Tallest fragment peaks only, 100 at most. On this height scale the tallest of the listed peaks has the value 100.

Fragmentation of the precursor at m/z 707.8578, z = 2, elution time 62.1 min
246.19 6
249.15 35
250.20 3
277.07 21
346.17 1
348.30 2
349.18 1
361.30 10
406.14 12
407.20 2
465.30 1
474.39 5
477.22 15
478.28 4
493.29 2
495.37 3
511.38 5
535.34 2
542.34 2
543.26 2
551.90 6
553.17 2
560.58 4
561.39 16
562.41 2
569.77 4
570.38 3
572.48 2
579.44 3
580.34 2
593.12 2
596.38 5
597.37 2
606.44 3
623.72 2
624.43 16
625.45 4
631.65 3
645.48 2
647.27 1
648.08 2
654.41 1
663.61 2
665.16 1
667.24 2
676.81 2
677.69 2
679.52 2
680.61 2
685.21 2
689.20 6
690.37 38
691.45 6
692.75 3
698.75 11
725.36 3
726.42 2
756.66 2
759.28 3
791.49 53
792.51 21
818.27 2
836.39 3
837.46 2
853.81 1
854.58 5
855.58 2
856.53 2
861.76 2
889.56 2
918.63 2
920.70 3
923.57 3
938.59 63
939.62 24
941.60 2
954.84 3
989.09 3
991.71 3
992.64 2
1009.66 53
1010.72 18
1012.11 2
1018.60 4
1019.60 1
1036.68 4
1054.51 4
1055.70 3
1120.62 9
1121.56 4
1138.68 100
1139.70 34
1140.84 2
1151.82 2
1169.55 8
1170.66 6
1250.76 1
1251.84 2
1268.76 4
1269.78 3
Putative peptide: YIEAFTESLDVK
Match probability: 99%
PTMs: none
Molecular formula: C65H99N13O22
Monoisotopic mass: 1413.7028 Da
Precursor error: -1.2 ppm
Matched intensity: 83%
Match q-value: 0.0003
Taxon: Butyrivibrio fibrisolvens
Stretches of unproven order: Y1-I2
Marked peaks: [(246.19, "y2"), (249.15, "a2"), (277.07, "b2"), (361.30, "y3"), (406.14, "b3"), (407.20, "b3 isotope"), (474.39, "y4"), (477.22, "b4"), (478.28, "b4 isotope"), (561.39, "y5"), (562.41, "y5 isotope"), (596.38, "a5"), (606.44, "b5-H2O"), (624.43, "b5"), (625.45, "b5 isotope"), (690.37, "y6"), (691.45, "y6 isotope"), (698.75, "precursor-H2O++"), (725.36, "b6"), (791.49, "y7"), (792.51, "y7 isotope"), (836.39, "b7-H2O"), (837.46, "b7-H2O isotope"), (854.58, "b7"), (855.58, "b7 isotope"), (923.57, "b8-H2O"), (938.59, "y8"), (939.62, "y8 isotope"), (941.60, "b8"), (991.71, "y9-H2O"), (1009.66, "y9"), (1010.72, "y9 isotope"), (1036.68, "b9-H2O"), (1054.51, "b9"), (1055.70, "b9 isotope"), (1120.62, "y10-H2O"), (1138.68, "y10"), (1139.70, "y10 isotope"), (1169.55, "b10"), (1170.66, "b10 isotope"), (1268.76, "b11"), (1269.78, "b11 isotope")]

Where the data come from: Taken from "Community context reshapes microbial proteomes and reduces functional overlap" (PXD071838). The digest was prepared with trypsin. Fragmentation type: CID. MS2 resolution: low (0.5 m/z tolerance).